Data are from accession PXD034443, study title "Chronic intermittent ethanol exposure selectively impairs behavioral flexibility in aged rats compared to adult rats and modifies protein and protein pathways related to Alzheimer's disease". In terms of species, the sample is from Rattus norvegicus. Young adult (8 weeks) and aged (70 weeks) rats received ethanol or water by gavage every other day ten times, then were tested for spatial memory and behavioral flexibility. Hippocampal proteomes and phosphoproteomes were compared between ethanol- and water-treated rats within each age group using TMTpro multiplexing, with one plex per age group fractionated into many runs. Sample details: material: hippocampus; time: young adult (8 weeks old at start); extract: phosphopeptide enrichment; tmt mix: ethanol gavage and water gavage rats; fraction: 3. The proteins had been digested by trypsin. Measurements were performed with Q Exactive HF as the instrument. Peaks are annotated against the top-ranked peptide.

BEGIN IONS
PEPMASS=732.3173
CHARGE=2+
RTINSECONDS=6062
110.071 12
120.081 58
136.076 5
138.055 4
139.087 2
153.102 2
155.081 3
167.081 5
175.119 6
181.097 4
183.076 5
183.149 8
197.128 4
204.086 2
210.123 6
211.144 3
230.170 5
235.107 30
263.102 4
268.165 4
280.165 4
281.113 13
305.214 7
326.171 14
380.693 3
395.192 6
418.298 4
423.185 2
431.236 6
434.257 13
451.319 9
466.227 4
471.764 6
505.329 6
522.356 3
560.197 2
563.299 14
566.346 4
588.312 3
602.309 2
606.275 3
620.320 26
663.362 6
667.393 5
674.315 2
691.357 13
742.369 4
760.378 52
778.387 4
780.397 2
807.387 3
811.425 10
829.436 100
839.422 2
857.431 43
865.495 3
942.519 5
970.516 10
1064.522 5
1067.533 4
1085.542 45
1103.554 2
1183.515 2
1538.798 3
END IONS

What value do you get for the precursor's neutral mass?
Neutral mass: 1462.620 Da; formula: (m/z − 1.00728) × 2.

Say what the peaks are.
y(2)+ +FD 281.113
y(5)+ +PLD 606.275
b(1)+ +(tmtpro)-E 434.257
b(2)+ +E 563.299
b(3)+ +G 620.320
b(4)+ +A 691.357
b(8)+ 1183.515
y(2)-H2O+ 263.102
b(3)-H2O+ 602.309
b(5)-H3PO4+ 760.378
b(6)-H3PO4+ 857.431
b(7)-H3PO4+ 970.516
b(8)-H3PO4+ 1085.542
a(4)+ 663.362
internal PL-CO 183.149
internal PL 211.144
internal PLD 326.171
F immonium 120.081
whole tag 305.214

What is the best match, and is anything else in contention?
(tmtpro)-EEGAS(ph)PLDFD (99%)

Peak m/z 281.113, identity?
m/z 281.113 represents y(2)+, namely the last 2 residues (FD), charge 1+.

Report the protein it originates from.
Vesicle-fusing ATPase (Nsf, Q9QUL6), residues 735 to 744.

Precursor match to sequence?
m/z (calc) = 732.3168; error = +0.7 ppm.